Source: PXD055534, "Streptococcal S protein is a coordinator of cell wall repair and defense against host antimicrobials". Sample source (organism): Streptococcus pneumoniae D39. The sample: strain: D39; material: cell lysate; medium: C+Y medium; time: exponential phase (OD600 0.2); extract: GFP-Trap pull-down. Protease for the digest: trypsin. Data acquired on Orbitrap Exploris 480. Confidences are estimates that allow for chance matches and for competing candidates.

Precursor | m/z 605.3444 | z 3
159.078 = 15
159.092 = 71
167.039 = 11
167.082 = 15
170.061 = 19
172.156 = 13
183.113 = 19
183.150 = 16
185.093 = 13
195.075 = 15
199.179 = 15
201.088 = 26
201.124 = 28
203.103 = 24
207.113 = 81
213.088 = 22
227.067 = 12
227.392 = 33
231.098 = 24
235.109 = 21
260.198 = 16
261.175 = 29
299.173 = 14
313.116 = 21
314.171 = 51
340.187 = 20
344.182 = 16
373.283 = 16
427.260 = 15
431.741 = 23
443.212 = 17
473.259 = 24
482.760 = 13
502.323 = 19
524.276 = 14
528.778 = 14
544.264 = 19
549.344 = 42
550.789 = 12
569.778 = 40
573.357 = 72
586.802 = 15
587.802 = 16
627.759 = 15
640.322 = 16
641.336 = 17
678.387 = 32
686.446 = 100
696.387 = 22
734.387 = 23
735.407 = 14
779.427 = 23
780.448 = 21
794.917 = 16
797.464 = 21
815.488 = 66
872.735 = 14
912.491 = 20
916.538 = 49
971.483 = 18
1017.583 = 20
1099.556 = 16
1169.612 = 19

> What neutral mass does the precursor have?
Taking the proton mass 1.00728 off the m/z and then multiplying by 3 gives 1813.011 Da.

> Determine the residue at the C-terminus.
K, lysine.

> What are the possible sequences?
1. EVKPIETTTELAEIIK (0.99)

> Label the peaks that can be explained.
201.124 a2, 260.198 y2, 314.171 int(ELA), 340.187 b3-NH3, 344.182 int(IET), 373.283 y3, 443.212 int(ELAE), 502.323 y4, 549.344 b5-H2O, 573.357 y5, 678.387 b6-H2O, 686.446 y6, 696.387 b6, 779.427 b7-H2O, 815.488 y7, 916.538 y8, 1017.583 y9

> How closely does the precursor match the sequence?
The error is +1.6 ppm relative to the theoretical m/z of 605.3434.

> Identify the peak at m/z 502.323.
It is y4 at m/z 502.323: the last 4 residues (EIIK), charge 1+.

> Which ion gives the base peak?
The peak at m/z 686.446 comes from y6, that is, the last 6 residues (LAEIIK), charge 1+.

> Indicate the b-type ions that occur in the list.
b6.